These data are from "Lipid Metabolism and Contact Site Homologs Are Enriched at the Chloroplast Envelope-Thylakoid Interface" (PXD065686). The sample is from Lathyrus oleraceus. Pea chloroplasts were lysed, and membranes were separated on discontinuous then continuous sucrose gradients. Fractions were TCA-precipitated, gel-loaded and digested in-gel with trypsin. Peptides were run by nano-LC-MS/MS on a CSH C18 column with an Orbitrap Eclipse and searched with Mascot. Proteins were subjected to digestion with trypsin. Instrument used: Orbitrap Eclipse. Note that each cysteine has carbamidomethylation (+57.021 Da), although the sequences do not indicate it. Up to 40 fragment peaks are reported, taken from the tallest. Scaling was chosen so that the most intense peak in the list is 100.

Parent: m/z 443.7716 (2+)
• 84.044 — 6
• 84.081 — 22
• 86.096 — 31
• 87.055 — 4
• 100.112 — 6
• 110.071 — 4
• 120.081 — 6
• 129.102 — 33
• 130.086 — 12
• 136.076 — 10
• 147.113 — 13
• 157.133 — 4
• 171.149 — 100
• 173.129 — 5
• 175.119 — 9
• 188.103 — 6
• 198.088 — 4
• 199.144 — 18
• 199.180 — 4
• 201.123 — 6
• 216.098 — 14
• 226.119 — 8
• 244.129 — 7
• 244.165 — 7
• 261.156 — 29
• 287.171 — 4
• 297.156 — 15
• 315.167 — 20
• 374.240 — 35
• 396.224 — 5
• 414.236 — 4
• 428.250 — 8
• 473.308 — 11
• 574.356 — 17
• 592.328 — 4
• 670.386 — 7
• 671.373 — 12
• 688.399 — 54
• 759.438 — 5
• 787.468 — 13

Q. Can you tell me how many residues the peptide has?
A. Length: 8 residues.

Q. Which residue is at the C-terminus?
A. Lysine, symbol K.

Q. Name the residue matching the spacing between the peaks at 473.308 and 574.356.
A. Observed difference: 101.048. Matching residue: threonine (T). Residue mass: 101.048.

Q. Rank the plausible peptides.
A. VVNTVLNK
Probability: 99%
Could also be: n/a

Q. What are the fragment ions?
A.
147.113 y1 +K
261.156 y2 +N
374.240 y3 +L
473.308 y4 +V
574.356 y5 +T
688.399 y6 +N
787.468 y7 +V
199.144 b2 +VV
414.236 b4 +NT
129.102 y1-H2O
130.086 y1-NH3
244.129 y2-NH3
670.386 y6-H2O
671.373 y6-NH3
396.224 b4-H2O
171.149 a2
173.129 int(TV-CO)
188.103 int(NT-CO)
198.088 int(NT-H2O)
201.123 int(TV)
216.098 int(NT)
297.156 int(VNT-H2O)
315.167 int(VNT)
428.250 int(NTVL)
84.081 K-NH3 immonium
86.096 L/I immonium
87.055 N immonium

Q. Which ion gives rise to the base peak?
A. It is a2 at m/z 171.149: the first 2 residues (VV), charge 1+, minus CO.

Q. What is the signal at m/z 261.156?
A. The peak at m/z 261.156 belongs to y2, i.e. the last 2 residues (NK), charge 1+.

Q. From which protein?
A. Ketoreductase domain-containing protein (KIW84_052652, A0A9D5AHQ7, Pisum sativum), residues 75 to 82.